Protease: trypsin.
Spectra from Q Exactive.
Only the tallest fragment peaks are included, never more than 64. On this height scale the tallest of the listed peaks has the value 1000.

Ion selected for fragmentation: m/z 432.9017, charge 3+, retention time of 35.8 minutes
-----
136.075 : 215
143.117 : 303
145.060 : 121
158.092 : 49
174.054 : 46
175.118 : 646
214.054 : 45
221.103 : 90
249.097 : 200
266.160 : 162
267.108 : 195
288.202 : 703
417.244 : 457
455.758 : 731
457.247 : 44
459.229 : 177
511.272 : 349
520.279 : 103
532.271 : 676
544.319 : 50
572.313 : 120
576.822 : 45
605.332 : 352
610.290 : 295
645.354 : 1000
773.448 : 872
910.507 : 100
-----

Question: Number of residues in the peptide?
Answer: A total of 11 residues.

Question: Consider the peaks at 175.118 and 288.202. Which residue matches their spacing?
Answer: The distance between the peaks is 113.084, which fits the residue mass of leucine or isoleucine (L/I), 113.084.

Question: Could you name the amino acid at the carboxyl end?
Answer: Arginine, i.e. R.

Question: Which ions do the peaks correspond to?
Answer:
- y1, 175.12
- y2, 288.20
- y3, 417.24
- y4, 532.27
- y5, 645.35
- y6, 773.45
- y7, 910.51
- y7 2+, 455.76
- y8 2+, 520.28
- y9 2+, 576.82
- y10 2+, 605.33
- b2, 145.06
- y1-NH3, 158.09
- y8-H2O 2+, 511.27
- int EH-H2O, 249.10
- int HK, 266.16
- int EH, 267.11

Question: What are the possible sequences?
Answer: SGLEHKIDELR (very high)

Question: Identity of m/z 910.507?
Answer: The peak at m/z 910.507 belongs to y7, i.e. the last 7 residues (HKIDELR), charge 1+.